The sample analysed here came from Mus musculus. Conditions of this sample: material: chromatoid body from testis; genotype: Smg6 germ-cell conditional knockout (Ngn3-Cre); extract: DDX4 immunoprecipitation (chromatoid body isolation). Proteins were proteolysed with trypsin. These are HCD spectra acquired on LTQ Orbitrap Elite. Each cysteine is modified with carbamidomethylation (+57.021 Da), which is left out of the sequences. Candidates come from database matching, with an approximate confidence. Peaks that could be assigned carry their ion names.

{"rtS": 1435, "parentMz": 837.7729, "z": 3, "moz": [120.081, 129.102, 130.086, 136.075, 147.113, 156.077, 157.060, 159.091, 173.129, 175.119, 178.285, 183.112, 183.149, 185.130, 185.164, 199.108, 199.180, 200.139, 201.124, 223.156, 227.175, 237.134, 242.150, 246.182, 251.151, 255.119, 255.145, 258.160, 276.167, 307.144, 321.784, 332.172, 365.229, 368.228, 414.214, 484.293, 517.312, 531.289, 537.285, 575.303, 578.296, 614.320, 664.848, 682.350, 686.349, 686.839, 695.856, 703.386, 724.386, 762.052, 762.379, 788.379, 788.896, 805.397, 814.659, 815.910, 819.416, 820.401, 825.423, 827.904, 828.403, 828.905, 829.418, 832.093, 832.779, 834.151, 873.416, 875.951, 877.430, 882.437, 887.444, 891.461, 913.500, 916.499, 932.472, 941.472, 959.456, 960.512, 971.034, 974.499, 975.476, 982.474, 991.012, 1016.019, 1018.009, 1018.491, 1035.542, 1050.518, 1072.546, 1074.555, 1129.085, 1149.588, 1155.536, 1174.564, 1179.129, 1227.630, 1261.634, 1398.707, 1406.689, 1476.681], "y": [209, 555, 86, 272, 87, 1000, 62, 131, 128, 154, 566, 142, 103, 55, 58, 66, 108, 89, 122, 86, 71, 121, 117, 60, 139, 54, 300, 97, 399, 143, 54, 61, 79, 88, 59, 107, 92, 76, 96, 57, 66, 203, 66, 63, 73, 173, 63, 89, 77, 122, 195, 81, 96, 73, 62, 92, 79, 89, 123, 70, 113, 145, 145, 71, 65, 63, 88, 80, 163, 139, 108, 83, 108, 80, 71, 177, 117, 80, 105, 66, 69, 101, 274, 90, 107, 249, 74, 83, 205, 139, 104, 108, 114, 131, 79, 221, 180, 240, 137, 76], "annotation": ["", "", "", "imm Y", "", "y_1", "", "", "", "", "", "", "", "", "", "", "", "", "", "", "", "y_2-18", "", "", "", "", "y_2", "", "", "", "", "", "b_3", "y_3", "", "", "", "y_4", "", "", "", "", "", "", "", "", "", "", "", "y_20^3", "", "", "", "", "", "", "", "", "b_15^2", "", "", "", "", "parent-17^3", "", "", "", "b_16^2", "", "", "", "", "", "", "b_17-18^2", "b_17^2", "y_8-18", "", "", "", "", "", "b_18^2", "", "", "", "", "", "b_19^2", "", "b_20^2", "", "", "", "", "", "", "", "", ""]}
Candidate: KVHLTENGLRTDIGDTMVYLVH (fairly confident, 90%)
Formula: C110H179N31O34S; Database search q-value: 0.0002; Source protein: Leucine--tRNA ligase, cytoplasmic (Lars1, Q8BMJ2); Residues: 1157-1178; Observed mass: 2510.297 Da; Residues whose order the peaks leave open: K1-V2, L4-D15